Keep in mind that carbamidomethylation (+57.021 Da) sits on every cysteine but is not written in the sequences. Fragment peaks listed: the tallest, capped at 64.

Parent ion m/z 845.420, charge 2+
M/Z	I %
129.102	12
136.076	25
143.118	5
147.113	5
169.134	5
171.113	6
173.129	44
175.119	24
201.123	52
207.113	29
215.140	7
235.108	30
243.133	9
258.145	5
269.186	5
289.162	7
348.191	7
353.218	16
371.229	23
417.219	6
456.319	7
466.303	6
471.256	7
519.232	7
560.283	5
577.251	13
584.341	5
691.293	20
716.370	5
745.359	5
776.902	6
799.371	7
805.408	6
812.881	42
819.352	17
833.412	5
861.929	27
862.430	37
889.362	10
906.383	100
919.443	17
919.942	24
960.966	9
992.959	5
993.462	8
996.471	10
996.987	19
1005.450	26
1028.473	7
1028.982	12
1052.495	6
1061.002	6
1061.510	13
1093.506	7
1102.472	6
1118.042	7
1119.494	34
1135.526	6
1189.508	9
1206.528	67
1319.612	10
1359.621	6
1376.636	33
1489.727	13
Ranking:
1. TVLGLSNVSQNCQNR	0.99
Modified residues: only the fixed ones
Molecular formula: C67H116N24O25S
Monoisotopic mass: 1688.8264 Da
Share of listed intensity explained: 55%
Bonds covered: 13 of 14
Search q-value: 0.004
From protein: 5-methyltetrahydrofolate:corrinoid/iron-sulfur protein co-methyltransferase (acsE, Q46389)
Protein's organism: Moorella thermoacetica
Neutral mass: 1688.825 Da
Identified fragments:
m/z 143.118: int. LG-CO
m/z 171.113: int. LG
m/z 173.129: a(2)
m/z 175.119: y(1)
m/z 201.123: b(2)
m/z 258.145: int. GLS
m/z 289.162: y(2)
m/z 353.218: b(4)-H2O
m/z 371.229: b(4)
m/z 417.219: y(3)
m/z 466.303: b(5)-H2O
m/z 577.251: y(4)
m/z 691.293: y(5)
m/z 745.359: y(13)++
m/z 819.352: y(6)
m/z 889.362: y(7)-NH3
m/z 906.383: y(7)
m/z 1005.450: y(8)
m/z 1102.472: y(9)-NH3
m/z 1119.494: y(9)
m/z 1189.508: y(10)-NH3
m/z 1206.528: y(10)
m/z 1319.612: y(11)
m/z 1376.636: y(12)
m/z 1489.727: y(13)

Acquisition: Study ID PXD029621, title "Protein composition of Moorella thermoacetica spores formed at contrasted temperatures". Species: Moorella thermoacetica ATCC 39073. Recorded for this sample: strain: ATCC 39073; material: spores; treatment: sporulation at 55 °C; medium: meat liver agar; extract: total spore protein extract. Digestion: trypsin. Instrument: Exactive Plus (fragmentation by HCD).